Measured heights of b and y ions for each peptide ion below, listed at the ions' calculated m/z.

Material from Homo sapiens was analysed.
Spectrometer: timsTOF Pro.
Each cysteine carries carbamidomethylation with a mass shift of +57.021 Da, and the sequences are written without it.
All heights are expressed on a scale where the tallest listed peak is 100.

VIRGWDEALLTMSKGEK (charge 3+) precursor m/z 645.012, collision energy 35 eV
369.261 69 b3
461.272 24 y4
548.304 28 y5
679.344 31 y6
727.389 66 b6
780.392 100 y7
856.431 27 b7
893.476 51 y8
917.480 46 y16^2
927.468 31 b8
1040.552 72 b9
1153.636 42 b10

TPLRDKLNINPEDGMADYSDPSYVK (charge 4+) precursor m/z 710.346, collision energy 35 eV
409.245 37 y3
479.729 33 y8^2
496.277 55 y4
583.320 18 b5
583.338 41 b10^2
593.329 53 y5
696.386 47 b12^2
708.356 100 y6
711.415 38 b6
782.410 51 b14^2
795.388 45 y7
824.499 45 b7
847.930 32 b15^2
940.962 47 b17^2
958.452 44 y8
1073.479 39 y9
1165.669 43 b10
1275.556 35 y11

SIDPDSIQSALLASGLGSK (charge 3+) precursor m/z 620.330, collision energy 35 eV
461.272 65 y5
548.304 100 y6
619.341 92 y7
728.346 60 b7
732.425 61 y8
845.509 46 y9
1003.578 65 y11

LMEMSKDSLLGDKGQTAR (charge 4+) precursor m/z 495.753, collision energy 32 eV
347.204 45 y3
532.284 64 y5
660.379 75 y6
660.812 17 b12^2
694.878 100 y13^2
832.427 72 y8
922.401 53 b8
945.511 72 y9

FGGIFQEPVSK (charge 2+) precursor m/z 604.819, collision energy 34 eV
375.203 96 b4
430.266 80 y4
834.436 83 y7
947.520 100 y8
1004.541 55 y9
1061.563 69 y10

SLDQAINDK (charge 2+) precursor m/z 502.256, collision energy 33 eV
316.150 26 b3
376.183 86 y3
489.267 100 y4
560.304 30 y5
688.362 15 y6
742.373 35 b7
803.389 71 y7

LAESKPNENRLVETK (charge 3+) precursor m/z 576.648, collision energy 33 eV
248.160 100 y2
570.294 53 b10^2
600.323 84 y10^2
740.891 23 b13^2
772.407 41 y13^2
791.415 29 b14^2
807.926 81 y14^2
859.500 43 y7
988.542 14 y8
1102.585 51 y9
1199.638 47 y10
1327.733 29 y11

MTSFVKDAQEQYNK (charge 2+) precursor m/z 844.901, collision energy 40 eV
424.219 100 y3
467.196 81 b4
552.278 67 y4
681.320 82 y5
809.379 62 y6
880.416 37 y7
880.423 100 b8
995.443 90 y8
1008.482 57 b9
1123.538 58 y9
1137.525 11 b10
1222.606 68 y10
1369.675 60 y11

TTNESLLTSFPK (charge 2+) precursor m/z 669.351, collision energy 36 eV
244.166 37 y2
317.146 100 b3
391.234 60 y3
478.266 30 y4
533.220 71 b5
579.314 55 y5
692.398 76 y6
805.482 17 y7
892.514 81 y8
1021.556 62 y9
1135.599 47 y10

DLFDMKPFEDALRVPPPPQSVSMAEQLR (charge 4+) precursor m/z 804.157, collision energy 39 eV
376.187 7 b3
416.262 56 y3
491.214 50 b4
545.304 46 y4
616.341 64 y5
622.254 53 b5
747.382 83 y6
750.349 51 b6
768.896 48 y14^2
789.885 85 b13^2
834.414 100 y7
839.419 45 b14^2
896.480 66 y16^2
933.482 35 y8
936.472 55 b16^2
984.998 44 b17^2
1020.514 62 y9
1097.554 50 b19^2
1148.573 49 y10
1245.626 37 y11